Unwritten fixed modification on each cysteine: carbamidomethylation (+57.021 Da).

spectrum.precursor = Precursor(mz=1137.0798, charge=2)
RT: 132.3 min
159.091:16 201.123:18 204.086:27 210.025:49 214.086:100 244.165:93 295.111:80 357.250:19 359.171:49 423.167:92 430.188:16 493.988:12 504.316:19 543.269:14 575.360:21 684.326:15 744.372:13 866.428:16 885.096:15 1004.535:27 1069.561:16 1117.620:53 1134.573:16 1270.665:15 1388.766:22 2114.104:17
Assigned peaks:
- y2, 244.17
- y3, 357.25
- y4, 504.32
- y5, 575.36
- y9, 1004.54
- y10, 1117.62
- y13, 1388.77
- b2, 295.11
- b3, 423.17
- b3-CH4SO, 359.17
- int SL, 201.12
- int ISDN, 430.19
Peptide matches:
#1 FM[Oxidation]QFSLDTGIISDNIAFLPK (0.90)
Mods: oxidation on M2; Theoretical neutral mass: 2272.1450 Da; Precursor error: +0.0 ppm; Protein match: Lipocalin (LIPO, B5XCL8); Location: 155-174; Protein's organism: Salmo salar; Residues whose order the peaks leave open: F1-M2, F4-D7, T8-I10, S12-I15, P19-K20

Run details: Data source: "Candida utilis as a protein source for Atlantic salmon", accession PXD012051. Sample: Salmo salar. The proteins had been digested by trypsin. Recorded on Q Exactive.